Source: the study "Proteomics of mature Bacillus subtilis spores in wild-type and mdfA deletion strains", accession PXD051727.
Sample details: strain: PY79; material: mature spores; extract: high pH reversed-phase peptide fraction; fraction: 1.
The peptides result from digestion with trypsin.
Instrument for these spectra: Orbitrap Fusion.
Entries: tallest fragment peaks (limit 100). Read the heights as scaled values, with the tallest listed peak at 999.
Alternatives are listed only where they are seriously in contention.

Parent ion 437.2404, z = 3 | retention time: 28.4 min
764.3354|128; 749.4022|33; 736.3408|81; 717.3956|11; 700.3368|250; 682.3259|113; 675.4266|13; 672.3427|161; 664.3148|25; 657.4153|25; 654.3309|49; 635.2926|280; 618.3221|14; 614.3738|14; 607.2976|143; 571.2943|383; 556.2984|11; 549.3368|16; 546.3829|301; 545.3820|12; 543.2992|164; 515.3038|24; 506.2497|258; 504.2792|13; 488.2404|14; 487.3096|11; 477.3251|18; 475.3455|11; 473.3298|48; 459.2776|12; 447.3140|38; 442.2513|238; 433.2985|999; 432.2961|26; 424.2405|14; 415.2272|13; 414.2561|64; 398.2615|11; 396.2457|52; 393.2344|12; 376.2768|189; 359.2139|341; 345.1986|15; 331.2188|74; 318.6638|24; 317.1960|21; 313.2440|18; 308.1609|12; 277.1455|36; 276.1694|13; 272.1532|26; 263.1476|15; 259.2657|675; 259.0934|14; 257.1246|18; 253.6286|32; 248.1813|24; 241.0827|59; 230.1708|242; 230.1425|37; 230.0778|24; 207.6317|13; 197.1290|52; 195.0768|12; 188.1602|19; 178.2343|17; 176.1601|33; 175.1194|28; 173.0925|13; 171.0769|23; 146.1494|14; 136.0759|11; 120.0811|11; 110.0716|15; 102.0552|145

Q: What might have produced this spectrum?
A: [TMT6plex]-EM[Oxidation]EEIGK[TMT6plex]
How sure: 99%

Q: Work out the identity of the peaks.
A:
| m/z | ion |
|---|---|
| 433.2985 | y2 |
| 571.2943 | b3-CH4SO |
| 359.2139 | b1 |
| 546.3829 | y3 |
| 635.2926 | b3 |
| 506.2497 | b2 |
| 700.3368 | b4-CH4SO |
| 230.1708 | tag ion |
| 442.2513 | b2-CH4SO |
| 376.2768 | y1 |
| 102.0552 | E immonium |
| 607.2976 | a3 |
| 764.3354 | b4 |
| 736.3408 | a4 |
| 331.2188 | a1 |
| 241.0827 | int(EE-H2O) |
| 657.4153 | y4-H2O |
| 259.0934 | int(EE) |
| 488.2404 | b2-H2O |
| 675.4266 | y4 |

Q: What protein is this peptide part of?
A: Probable fructose-bisphosphate aldolase (fbaA, P13243), residues 194 to 200.

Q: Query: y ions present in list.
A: y1, y2, y3 and y4.

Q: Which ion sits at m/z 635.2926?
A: The peak at m/z 635.2926 is the ion b3, which here means the first 3 residues (EME), charge 1+.